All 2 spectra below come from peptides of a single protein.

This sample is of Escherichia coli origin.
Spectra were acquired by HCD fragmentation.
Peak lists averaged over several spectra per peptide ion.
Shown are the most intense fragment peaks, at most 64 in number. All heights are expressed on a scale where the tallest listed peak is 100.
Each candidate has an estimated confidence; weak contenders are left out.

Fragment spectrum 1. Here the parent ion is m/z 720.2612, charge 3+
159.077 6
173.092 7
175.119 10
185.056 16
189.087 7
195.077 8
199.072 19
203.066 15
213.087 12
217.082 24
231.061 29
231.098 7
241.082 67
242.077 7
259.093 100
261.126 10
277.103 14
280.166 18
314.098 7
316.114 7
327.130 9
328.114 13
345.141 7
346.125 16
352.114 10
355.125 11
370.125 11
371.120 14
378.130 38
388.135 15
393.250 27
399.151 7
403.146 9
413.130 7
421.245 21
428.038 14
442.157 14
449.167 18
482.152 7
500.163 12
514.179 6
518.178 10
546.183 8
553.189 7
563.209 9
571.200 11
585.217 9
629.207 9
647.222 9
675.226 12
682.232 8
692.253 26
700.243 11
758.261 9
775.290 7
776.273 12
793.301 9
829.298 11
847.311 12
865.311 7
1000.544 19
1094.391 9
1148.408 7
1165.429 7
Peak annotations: {"203.066": "a2", "231.061": "b2", "259.093": "y2-H2O", "277.103": "y2", "316.114": "internal DAE", "327.130": "internal NET-H2O", "328.114": "internal SEE-H2O", "345.141": "internal NET", "346.125": "internal SEE", "378.130": "b3", "388.135": "y3-H2O", "403.146": "internal TADD", "449.167": "b4", "546.183": "b5-NH3", "563.209": "b5", "675.226": "b6-NH3", "692.253": "b6", "775.290": "b7-H2O", "776.273": "b7-NH3", "793.301": "b7", "847.311": "b8-NH3", "865.311": "y8", "1094.391": "b10", "1148.408": "b11-NH3", "1165.429": "b11"}
Best hit: DDFANETADDAEAGDSEEEE
Confidence: very high
Not ruled out: none

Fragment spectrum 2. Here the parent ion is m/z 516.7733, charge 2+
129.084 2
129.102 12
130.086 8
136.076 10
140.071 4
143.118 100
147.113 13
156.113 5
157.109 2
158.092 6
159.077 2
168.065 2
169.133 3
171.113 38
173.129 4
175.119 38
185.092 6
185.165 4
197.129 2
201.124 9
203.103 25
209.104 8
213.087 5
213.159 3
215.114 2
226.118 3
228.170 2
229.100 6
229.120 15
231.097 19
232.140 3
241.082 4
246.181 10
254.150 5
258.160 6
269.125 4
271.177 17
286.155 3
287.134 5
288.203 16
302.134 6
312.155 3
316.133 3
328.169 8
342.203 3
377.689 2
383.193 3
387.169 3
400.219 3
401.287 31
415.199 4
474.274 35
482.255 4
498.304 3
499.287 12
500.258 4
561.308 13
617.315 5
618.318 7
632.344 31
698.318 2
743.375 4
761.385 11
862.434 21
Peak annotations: {"129.102": "y1-H2O", "130.086": "y1-NH3", "143.118": "a2", "147.113": "y1", "159.077": "internal AS", "171.113": "b2", "173.129": "internal VT-CO", "185.092": "internal SP", "201.124": "internal VT", "203.103": "internal TE-CO", "213.087": "internal TE-H2O", "228.170": "y2-H2O", "229.100": "internal PM", "231.097": "internal TE", "246.181": "y2", "254.150": "b3-H2O", "302.134": "internal TEA", "316.133": "internal SPM", "328.169": "internal PMV", "383.193": "b4-H2O", "387.169": "internal ASPM", "415.199": "internal SPMV", "474.274": "y4", "561.308": "y5", "632.344": "y6", "743.375": "y7-H2O", "761.385": "y7", "862.434": "y8"}
Best hit: AVTEASPMVK
Confidence: very high
Not ruled out: none

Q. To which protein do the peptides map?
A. Small ribosomal subunit protein bS6 (rpsF, P02358).

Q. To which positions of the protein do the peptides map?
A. AVTEASPMVK (95-104), DDFANETADDAEAGDSEEEE (114-133).

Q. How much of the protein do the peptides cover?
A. 30 of 135 residues; coverage 22%.